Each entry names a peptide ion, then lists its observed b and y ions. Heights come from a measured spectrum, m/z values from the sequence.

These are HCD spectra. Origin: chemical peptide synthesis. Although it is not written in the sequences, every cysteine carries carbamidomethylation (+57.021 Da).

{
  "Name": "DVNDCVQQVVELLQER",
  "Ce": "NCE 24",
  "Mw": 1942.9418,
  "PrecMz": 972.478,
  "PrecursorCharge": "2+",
  "mz": [215.1026,304.1616,432.2201,444.1725,545.3042,658.3882,787.4308,865.4305,886.4993,985.5677,1058.4572,1113.6262,1241.6848,1500.7839],
  "intensity": [210,272,834,291,649,454,973,336,999,451,363,563,854,320],
  "assignment": ["b2","y2","y3","b4","y4","y5","y6","y14++","y7","y8","b9","y9","y10","y12"]
}

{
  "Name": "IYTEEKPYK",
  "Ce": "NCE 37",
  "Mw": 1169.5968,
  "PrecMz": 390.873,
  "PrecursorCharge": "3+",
  "mz": [147.1128,277.1547,310.1761,407.2289,447.7320,535.3239,664.3665,793.4091,894.4567],
  "intensity": [259,24,310,999,24,155,115,105,105],
  "assignment": ["y1","b2","y2","y3","y7++","y4","y5","y6","y7"]
}

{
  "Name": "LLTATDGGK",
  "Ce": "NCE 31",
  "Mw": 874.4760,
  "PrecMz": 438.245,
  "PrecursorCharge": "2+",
  "mz": [147.1128,204.1343,227.1754,239.1188,261.1557,325.1612,328.2231,376.1827,477.2303,548.2675,649.3151,762.3992],
  "intensity": [113,44,208,12,197,16,12,70,178,205,999,148],
  "assignment": ["y1","y2","b2","y5++","y3","y7++","b3","y4","y5","y6","y7","y8"]
}

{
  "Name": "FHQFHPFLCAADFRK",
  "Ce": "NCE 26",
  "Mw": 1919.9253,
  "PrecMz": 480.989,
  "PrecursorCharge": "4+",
  "mz": [147.1128,225.6448,283.1583,285.1346,303.2139,318.6768,349.1639,354.1954,397.6903,405.5237,408.8780,413.1932,434.2107,450.2823,454.5643,471.2245,490.7527,503.5871,527.7665,546.2733,560.2616,564.2869,565.3093,591.9596,607.7819,612.8134,636.3464,643.3004,678.8190,681.3428,697.3205,707.3835,736.3324,867.4141,980.4982,1054.5258,1127.5667],
  "intensity": [35,355,96,454,37,127,137,43,48,26,999,164,81,458,28,206,174,28,404,150,103,194,812,266,424,552,347,260,31,35,268,180,81,110,58,18,7],
  "assignment": ["y1","y3++","y4++","b2","y2","y5++","b5++","y6++","b6++","b9+++","y10+++","b3","y7++","y3","y11+++","b7++","y8++","y12+++","b8++","y13+++","b4","y9++","y4","y14+++","b9++","y10++","y5","b10++","b11++","y11++","b5","y6","b12++","y7","y8","b8","y9"]
}

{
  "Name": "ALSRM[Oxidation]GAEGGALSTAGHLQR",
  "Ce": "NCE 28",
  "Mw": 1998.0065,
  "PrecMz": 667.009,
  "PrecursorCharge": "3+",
  "mz": [175.1190,185.1284,277.1639,303.1775,305.6746,341.1932,391.7170,416.2616,416.7027,435.2330,473.7242,491.7751,509.2427,527.2936,553.3205,565.7848,584.3151,609.3008,610.3420,648.8364,681.3791,703.3556,782.4268,786.3834,792.3834,832.3982,848.9254,869.4588,907.9500,912.9547,946.4411,982.5428,1017.4782,1130.5623],
  "intensity": [130,92,87,120,78,121,142,152,24,313,283,214,465,47,158,199,36,156,560,31,446,95,512,101,90,98,38,999,40,47,119,172,610,146],
  "assignment": ["y1","b2","y4++","y2","y5++","y6++","y7++","y3","b8++","y8++","b10++","y9++","b11++","y10++","y4","b12++","y12++","b13++","y5","y13++","y6","b7","y7","y16++","b17++","b8","b18++","y8","y18++","b19++","b10","y9","b11","b12"]
}

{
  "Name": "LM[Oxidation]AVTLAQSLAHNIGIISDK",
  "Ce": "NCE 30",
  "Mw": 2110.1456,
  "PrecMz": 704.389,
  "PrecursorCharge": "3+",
  "mz": [147.1128,261.1267,262.1397,332.1638,349.1718,431.2323,462.2558,498.7773,532.2800,534.2958,632.3614,634.3539,645.3640,698.3832,733.9017,745.4454,790.4437,840.9676,859.4883,890.5018,926.0204,931.4918,996.5472,999.5381,1067.5844,1267.7004,1395.7590],
  "intensity": [61,519,76,314,162,104,91,25,33,37,88,49,74,84,224,33,180,739,79,346,999,49,117,92,110,74,44],
  "assignment": ["y1","b2","y2","b3","y3","b4","y4","y9++","b5","y10++","y6","y12++","b6","y13++","y14++","y7","y15++","y16++","y8","y17++","y18++","b9","y9","y19++","y10","y12","y13"]
}

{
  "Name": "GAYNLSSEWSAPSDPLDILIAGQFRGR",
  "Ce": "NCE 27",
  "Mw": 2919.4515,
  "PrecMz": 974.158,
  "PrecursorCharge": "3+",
  "mz": [175.1190,292.1292,406.1721,452.7592,519.2562,565.8433,606.2882,728.4252,822.3629,877.9810,913.4996,957.0156,1050.0553,1114.5765,1158.0925,1201.6086],
  "intensity": [191,60,79,81,169,101,100,974,78,999,661,949,573,234,425,940],
  "assignment": ["y1","b3","b4","y8++","b5","y10++","b6","y13++","b8","y16++","y17++","y18++","y19++","y20++","y21++","y22++"]
}

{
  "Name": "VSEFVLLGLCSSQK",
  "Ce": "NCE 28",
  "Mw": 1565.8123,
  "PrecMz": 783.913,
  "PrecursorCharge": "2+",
  "mz": [147.1128,187.1077,275.1714,316.1503,362.2034,449.2354,463.2187,562.2871,609.2661,675.3712,722.3502,779.3716,892.4557,1005.5397,1104.6082,1251.6765],
  "intensity": [84,89,34,126,80,96,330,136,194,109,114,999,492,569,184,75],
  "assignment": ["y1","b2","y2","b3","y3","y4","b4","b5","y5","b6","y6","y7","y8","y9","y10","y11"]
}

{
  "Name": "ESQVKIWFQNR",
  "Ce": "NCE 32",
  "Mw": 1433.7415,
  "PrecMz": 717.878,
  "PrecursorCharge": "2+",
  "mz": [175.1190,217.0819,289.1619,345.1405,417.2205,444.2089,496.2773,545.8115,564.2889,572.3038,609.8408,653.3568,685.3879,750.3682,863.4523,871.4672,991.5472,1018.5356,1090.6156,1218.6742],
  "intensity": [83,17,53,357,109,137,129,59,307,25,33,140,166,999,912,27,741,9,232,32],
  "assignment": ["y1","b2","y2","b3","y3","b4","y7++","y8++","y4","b5","y9++","y10++","b6","y5","y6","b7","y7","b8","y8","y9"]
}

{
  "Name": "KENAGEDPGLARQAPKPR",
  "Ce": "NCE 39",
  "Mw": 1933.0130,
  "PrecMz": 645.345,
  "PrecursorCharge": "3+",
  "mz": [175.1190,258.1448,272.1717,372.1878,400.2667,426.7617,443.2249,462.2803,497.3195,547.3331,568.3566,595.8594,653.3729,696.4152,744.3159,746.4050,781.9235,838.9450,903.4663],
  "intensity": [105,24,52,7,9,9,8,9,45,9,31,999,11,31,20,37,24,38,27],
  "assignment": ["y1","b2","y2","b3","y3","y7++","b4","y8++","y4","y10++","y5","y11++","y12++","y6","b7","y14++","y15++","y16++","y17++"]
}

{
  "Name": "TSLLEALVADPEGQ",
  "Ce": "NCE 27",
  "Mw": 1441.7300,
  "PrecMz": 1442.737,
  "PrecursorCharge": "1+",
  "mz": [147.0764,204.0979,302.1711,333.1405,415.2551,430.1932,544.2977,545.2202,615.3348,616.2573,715.3257,728.4189,827.4873,828.4098,898.5244,899.4469,1013.5513,1028.4895,1110.6041,1141.5735,1239.6467,1296.6682],
  "intensity": [8,16,42,8,59,748,158,264,657,135,268,999,870,178,366,90,349,27,14,18,25,27],
  "assignment": ["y1","y2","b3","y3","b4","y4","b5","y5","b6","y6","y7","b7","b8","y8","b9","y9","b10","y10","b11","y11","b12","b13"]
}

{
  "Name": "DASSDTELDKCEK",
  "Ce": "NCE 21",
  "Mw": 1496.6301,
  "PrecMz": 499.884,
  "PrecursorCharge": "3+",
  "mz": [147.1128,187.0713,274.1034,276.1554,282.6441,340.1576,361.1354,396.6996,436.1860,461.2209,511.7448,564.2810,569.2582,612.7743,656.2903,679.3079,691.8088,792.3920,921.4346,1137.5093],
  "intensity": [5,189,25,1,1,1,1,5,3,2,31,7,49,207,999,5,17,4,2,1],
  "assignment": ["y1","b2","b3","y2","y4++","y5++","b4","y6++","y3","y7++","y8++","y4","y9++","y10++","y11++","y5","y12++","y6","y7","y9"]
}